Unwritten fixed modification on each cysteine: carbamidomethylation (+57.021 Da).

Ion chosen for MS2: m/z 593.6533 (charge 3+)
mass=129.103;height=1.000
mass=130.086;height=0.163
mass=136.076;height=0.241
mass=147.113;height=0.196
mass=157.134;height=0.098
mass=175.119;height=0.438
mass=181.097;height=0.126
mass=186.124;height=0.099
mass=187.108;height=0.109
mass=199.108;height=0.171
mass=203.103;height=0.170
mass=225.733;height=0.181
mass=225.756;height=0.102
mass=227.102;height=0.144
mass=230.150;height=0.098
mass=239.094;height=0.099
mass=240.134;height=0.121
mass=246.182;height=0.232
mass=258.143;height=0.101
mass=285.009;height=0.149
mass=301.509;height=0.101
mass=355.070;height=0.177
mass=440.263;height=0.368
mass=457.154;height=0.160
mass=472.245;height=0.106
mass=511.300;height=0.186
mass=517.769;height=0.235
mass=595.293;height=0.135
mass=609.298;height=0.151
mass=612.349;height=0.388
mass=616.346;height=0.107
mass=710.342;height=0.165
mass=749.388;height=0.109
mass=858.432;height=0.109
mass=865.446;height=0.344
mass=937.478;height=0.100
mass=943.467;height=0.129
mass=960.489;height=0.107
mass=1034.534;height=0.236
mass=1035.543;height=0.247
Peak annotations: 175.119 y1, 203.103 a2, 440.263 y4, 511.300 y5, 517.769 y10^2+, 612.349 y6, 937.478 y9, 1034.534 y10, 1035.543 y10 isotope
Plausible peptides: {"TEKTALTPSTHTAPPAR": 0.90}
PTMs: none
Molecular formula: C76H127N23O26
Theoretical neutral mass: 1777.9323 Da
Error: +3.3 ppm
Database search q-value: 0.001
Organism: Streptomyces peucetius
Observed mass: 1777.938 Da
Order not fixed by the main ion series: T1-T7, S9-H11, P14-A16

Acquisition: Origin (species): Streptomyces peucetius subsp. caesius. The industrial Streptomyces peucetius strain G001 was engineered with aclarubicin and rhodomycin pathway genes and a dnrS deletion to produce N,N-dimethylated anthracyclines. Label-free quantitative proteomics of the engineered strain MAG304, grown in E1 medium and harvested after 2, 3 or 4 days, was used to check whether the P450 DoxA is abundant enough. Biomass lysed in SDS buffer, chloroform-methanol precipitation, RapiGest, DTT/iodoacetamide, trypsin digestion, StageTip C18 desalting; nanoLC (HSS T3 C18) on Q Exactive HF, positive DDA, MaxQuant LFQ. Digestion protease: trypsin. Acquisition details: instrument Q Exactive HF, fragmentation HCD.